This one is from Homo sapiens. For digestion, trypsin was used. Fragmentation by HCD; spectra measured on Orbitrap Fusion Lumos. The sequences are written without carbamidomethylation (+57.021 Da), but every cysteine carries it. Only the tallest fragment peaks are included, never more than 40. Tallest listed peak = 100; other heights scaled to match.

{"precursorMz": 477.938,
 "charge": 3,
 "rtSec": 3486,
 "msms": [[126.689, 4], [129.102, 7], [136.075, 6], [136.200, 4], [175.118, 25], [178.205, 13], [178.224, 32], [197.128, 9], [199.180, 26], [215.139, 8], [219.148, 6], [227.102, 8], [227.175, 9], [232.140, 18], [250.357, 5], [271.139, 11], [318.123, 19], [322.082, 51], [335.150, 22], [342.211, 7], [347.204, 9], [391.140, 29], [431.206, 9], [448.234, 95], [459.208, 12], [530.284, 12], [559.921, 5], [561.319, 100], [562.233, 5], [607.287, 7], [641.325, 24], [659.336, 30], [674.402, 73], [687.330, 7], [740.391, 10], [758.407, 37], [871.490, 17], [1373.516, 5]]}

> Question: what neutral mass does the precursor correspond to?
Neutral mass = 3 × (m/z − 1.00728) = 1430.792 Da.

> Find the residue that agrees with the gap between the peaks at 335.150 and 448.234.
They sit 113.084 apart, and that matches leucine or isoleucine (L/I) (residue mass 113.084).

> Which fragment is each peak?
175.118 [y1 +R] | 335.150 [y2 +C] | 448.234 [y3 +L] | 561.319 [y4 +I] | 674.402 [y5 +L] | 342.211 [b2 +VK(gg)] | 659.336 [b5 +TDT] | 758.407 [b6 +V] | 871.490 [b7 +L] | 318.123 [y2-NH3] | 431.206 [y3-NH3] | 641.325 [b5-H2O] | 740.391 [b6-H2O] | 199.180 [int LI-CO] | 227.175 [int LI]

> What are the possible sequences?
VK(gg)TDTVLILCR, firm, 99%

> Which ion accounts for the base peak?
Peak at m/z 561.319, assigned y4: the last 4 residues (ILCR), charge 1+.

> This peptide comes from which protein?
Calcyclin-binding protein (CACYBP, Q9HB71), residues 145 to 155.

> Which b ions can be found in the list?
b2, b5, b6 and b7.

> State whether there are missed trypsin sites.
No missed cleavages.